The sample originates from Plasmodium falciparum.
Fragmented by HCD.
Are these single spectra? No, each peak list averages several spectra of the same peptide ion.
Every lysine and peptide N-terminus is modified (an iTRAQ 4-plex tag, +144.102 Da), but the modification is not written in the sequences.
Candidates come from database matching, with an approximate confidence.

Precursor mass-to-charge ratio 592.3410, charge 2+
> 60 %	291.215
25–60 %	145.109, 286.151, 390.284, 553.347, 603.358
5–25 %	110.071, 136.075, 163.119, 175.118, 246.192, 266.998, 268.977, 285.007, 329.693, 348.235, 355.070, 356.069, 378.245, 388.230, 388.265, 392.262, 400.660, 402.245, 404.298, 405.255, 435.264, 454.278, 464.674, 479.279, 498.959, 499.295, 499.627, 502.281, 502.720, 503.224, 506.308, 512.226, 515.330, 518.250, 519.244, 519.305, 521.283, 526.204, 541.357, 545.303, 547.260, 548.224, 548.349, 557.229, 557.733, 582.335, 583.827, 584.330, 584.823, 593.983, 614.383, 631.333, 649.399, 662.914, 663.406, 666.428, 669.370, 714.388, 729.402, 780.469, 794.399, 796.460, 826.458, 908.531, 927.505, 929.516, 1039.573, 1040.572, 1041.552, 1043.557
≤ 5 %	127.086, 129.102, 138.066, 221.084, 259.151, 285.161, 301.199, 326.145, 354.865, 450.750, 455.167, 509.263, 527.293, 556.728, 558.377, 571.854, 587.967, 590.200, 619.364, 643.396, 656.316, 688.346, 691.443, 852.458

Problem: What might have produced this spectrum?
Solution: MQNLYVK - 0.99

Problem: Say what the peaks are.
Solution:
- 136.075: Y immonium
- 145.109: tag ion
- 291.215: y(1)
- 390.284: y(2)
- 518.250: b(3)
- 553.347: y(3)
- 583.827: p-NH3^2
- 631.333: b(4)
- 649.399: y(4)-NH3
- 666.428: y(4)
- 780.469: y(5)
- 794.399: b(5)
- 908.531: y(6)

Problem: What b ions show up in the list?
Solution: b3, b4 and b5.

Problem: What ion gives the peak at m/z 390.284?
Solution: The peak at m/z 390.284 is the ion y(2), which here means the last 2 residues (VK), charge 1+.